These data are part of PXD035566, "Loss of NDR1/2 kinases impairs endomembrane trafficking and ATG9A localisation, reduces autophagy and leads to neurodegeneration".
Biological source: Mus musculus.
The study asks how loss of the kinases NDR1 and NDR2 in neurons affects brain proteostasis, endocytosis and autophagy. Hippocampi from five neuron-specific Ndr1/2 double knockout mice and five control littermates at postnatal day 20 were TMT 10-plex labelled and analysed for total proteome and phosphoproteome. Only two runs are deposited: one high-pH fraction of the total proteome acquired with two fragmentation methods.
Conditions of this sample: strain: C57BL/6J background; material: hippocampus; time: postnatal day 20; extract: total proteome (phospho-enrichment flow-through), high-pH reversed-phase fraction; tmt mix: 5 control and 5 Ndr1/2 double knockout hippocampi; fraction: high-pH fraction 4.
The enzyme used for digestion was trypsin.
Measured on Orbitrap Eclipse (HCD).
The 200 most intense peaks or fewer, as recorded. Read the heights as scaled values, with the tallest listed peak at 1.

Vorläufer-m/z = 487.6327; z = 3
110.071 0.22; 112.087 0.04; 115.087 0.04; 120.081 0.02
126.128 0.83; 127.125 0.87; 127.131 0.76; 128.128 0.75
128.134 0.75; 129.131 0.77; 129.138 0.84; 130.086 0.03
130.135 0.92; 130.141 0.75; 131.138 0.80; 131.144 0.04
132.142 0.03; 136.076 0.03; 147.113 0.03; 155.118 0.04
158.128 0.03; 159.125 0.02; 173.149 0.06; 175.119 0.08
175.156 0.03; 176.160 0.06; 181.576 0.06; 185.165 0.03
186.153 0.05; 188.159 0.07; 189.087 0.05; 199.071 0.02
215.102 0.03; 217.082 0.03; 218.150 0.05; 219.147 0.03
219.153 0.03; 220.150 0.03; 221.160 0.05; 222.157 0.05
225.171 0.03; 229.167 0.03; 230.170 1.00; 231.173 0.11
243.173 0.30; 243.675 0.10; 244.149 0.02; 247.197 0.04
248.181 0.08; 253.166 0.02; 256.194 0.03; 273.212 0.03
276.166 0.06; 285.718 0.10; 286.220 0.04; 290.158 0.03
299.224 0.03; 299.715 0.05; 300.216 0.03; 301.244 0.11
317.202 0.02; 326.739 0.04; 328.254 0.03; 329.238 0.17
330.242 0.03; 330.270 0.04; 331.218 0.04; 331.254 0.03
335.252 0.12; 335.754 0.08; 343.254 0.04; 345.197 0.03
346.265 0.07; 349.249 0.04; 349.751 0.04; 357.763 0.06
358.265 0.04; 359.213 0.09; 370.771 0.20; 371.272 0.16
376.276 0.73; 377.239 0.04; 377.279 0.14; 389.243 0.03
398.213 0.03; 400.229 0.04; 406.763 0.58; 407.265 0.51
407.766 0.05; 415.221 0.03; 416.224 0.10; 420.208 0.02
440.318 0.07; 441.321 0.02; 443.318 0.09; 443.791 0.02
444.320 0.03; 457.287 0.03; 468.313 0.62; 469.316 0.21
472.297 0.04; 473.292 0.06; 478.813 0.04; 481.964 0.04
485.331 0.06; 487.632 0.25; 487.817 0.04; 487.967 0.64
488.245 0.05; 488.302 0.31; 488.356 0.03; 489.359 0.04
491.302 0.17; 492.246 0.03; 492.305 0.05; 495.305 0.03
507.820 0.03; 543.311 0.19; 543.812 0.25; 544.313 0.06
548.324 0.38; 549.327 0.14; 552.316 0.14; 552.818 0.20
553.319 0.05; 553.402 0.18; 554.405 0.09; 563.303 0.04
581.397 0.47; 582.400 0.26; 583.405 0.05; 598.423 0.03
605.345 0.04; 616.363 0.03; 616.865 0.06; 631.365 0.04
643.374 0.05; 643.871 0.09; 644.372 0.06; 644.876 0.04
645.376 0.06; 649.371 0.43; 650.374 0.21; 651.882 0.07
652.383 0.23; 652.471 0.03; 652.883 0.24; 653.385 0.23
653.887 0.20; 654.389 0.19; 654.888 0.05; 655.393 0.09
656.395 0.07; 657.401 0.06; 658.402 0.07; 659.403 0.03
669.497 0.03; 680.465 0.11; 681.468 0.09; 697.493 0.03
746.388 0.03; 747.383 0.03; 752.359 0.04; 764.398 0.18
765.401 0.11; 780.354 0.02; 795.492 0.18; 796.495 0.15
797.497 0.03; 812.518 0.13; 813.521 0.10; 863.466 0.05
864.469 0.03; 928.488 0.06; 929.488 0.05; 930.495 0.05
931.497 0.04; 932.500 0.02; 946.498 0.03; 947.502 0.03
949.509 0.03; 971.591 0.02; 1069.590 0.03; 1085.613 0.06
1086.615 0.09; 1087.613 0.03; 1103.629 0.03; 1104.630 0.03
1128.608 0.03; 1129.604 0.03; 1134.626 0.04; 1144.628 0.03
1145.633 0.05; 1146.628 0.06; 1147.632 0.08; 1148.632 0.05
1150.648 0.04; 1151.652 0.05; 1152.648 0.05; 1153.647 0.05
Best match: [+229.1629]-VRLVDTGDK[+229.1629] (almost certain, 99%)
Modified residues: a TMT 6/10/11-plex tag on the N-terminus and a TMT 6/10/11-plex tag on K9
Molecular formula: C58[13C]8H115N15[15N]2O19
Theoretical neutral mass: 1459.8764 Da
From protein: Spectrin beta chain, non-erythrocytic 1 (Sptbn1, Q62261)
Position in protein: 1905-1913
Species: Mus musculus
Measured neutral mass: 1459.876 Da
Order not shown by the fragments: none
Interpreted peaks:
Imm-R-NH3: 112.087
tag reporter: 126.128
tag reporter: 127.125
tag reporter: 127.131
tag reporter: 128.128
tag reporter: 128.134
tag reporter: 129.131
tag reporter: 129.138
tag reporter: 130.135
tag reporter: 130.141
tag reporter: 131.138
tag reporter: 131.144
tag reporter+i: 132.142
DT-CO internal: 189.087
DT-H2O internal: 199.071
VD internal: 215.102
DT internal: 217.082
cleaved tag: 230.170
cleaved tag+i: 231.173
b2^2: 243.173
b2^2+i: 243.675
b3^2: 299.715
b3^2+i: 300.216
a1: 301.244
b1: 329.238
b1+i: 330.242
b4^2: 349.249
y1-H2O: 358.265
y1: 376.276
y1+i: 377.279
b5^2: 406.763
b5^2+i: 407.265
b5^2+2i: 407.766
b6^2: 457.287
b2-NH3: 468.313
b2-NH3+i: 469.316
y2-H2O: 473.292
precursor^3: 487.632
y2: 491.302
y2+i: 492.305
b8^2: 543.311
b8^2+i: 543.812
b8^2+2i: 544.313
y3: 548.324
y3+i: 549.327
b3-NH3: 581.397
b3-NH3+i: 582.400
b3-NH3+2i: 583.405
b3: 598.423
y4-H2O: 631.365
y4: 649.371
y4+i: 650.374
a4: 669.497
b4-NH3: 680.465
b4-NH3+i: 681.468
b4: 697.493
y5-H2O: 746.388
y5: 764.398
y5+i: 765.401
b5-NH3: 795.492
b5-NH3+i: 796.495
b5-NH3+2i: 797.497
b5: 812.518
b5+i: 813.521
y6: 863.466
y6+i: 864.469
b8: 1085.613